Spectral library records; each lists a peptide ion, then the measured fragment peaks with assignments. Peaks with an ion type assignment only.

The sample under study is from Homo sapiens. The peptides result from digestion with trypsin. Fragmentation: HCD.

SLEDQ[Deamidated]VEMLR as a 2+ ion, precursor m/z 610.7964
173.129 | 100.0 a2; 175.119 | 14.8 y1; 201.124 | 39.0 b2; 215.140 | 8.8 int(LE-CO);
227.066 | 3.5 int(ED-H2O); 229.119 | 4.1 int(Q[Deamidated]V); 243.134 | 5.3 int(LE); 245.077 | 4.4 int(ED);
288.203 | 4.1 y2; 312.156 | 3.0 b3-H2O; 330.167 | 2.6 b3; 356.110 | 2.6 int(EDQ[Deamidated]-H2O);
374.121 | 2.6 int(EDQ[Deamidated]); 419.244 | 10.9 y3; 445.195 | 2.7 b4; 548.288 | 21.6 y4;
647.357 | 17.2 y5; 776.401 | 15.1 y6; 891.425 | 34.3 y7; 1002.453 | 7.1 y8-H2O;
1020.468 | 46.7 y8
Reliability: 99%

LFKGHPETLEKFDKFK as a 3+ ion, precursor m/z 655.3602
110.072 | 13.8 immonium H; 120.081 | 47.4 immonium F; 129.103 | 100.0 y1-H2O; 130.086 | 13.8 y1-NH3;
147.113 | 20.7 y1; 167.093 | 6.9 int(GH-CO); 195.088 | 27.1 int(GH); 233.165 | 59.2 a2;
261.159 | 14.5 b2; 276.171 | 14.1 y2-H2O; 294.182 | 22.5 y2; 323.183 | 16.1 int(KGH);
422.275 | 21.1 y3; 446.276 | 9.0 b4; 470.252 | 9.4 int(FKGH); 537.305 | 7.5 y4;
555.342 | 16.9 a5; 568.642 | 21.1 y14 3+; 568.976 | 31.5 y14 3+ iso1; 578.321 | 8.9 y9 2+;
583.336 | 26.9 b5; 617.662 | 14.3 y15 3+; 618.000 | 22.1 y15 3+ iso1; 649.359 | 12.6 precursor-H2O 3+;
649.693 | 21.0 precursor-H2O 3+ iso1; 684.374 | 18.1 y5; 691.373 | 35.5 y11 2+; 691.873 | 47.7 y11 2+ iso1;
751.396 | 12.6 y12-NH3 2+; 759.907 | 7.2 y12 2+; 760.402 | 11.8 y12 2+ iso1; 771.899 | 7.0 b13 2+;
779.408 | 13.7 y13-H2O 2+; 779.910 | 19.9 y13-H2O 2+ iso1; 788.413 | 35.8 y13 2+; 788.914 | 40.3 y13 2+ iso1;
812.466 | 13.2 y6; 843.453 | 9.6 y14-H2O 2+; 852.461 | 48.1 y14 2+; 852.961 | 63.1 y14 2+ iso1;
910.477 | 7.5 b8; 925.996 | 11.4 y15 2+; 941.508 | 12.9 y7; 1152.605 | 7.1 b10;
1155.637 | 8.7 y9; 1381.738 | 25.8 y11
Reliability: 99%